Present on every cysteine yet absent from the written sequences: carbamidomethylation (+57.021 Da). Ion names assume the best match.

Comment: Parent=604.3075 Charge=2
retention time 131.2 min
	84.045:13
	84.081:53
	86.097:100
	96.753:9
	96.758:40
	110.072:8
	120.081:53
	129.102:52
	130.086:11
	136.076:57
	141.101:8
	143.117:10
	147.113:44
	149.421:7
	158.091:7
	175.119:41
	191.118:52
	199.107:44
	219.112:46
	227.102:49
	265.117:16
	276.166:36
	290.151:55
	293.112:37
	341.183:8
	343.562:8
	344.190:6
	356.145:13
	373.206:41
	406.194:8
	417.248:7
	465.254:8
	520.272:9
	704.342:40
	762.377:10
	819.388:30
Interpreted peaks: imm L/I = 86.10, imm F = 120.08, y1-NH3 = 158.09, y1 = 175.12, a2 = 191.12, b2 = 219.11, y2 = 276.17, b3 = 290.15, y7 = 762.38, y8 = 819.39
Proposed peptide: AFAVGNGLSDTR, 0.99
Modifications: none | Chemical formula: C51H82N16O18 | Monoisotopic mass: 1206.5993 Da | Precursor error: +0.9 ppm | Bonds covered: 6 of 11 | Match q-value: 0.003 | Stretches of unproven order: A1-F2, N6-D10

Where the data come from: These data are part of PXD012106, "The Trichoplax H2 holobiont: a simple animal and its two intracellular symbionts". The specimen is from Trichoplax sp. H2. Recorded for this sample: material: whole animals. The protein sample was treated with trypsin for digestion. For these measurements the instrument was Q Exactive and fragmentation was done by HCD.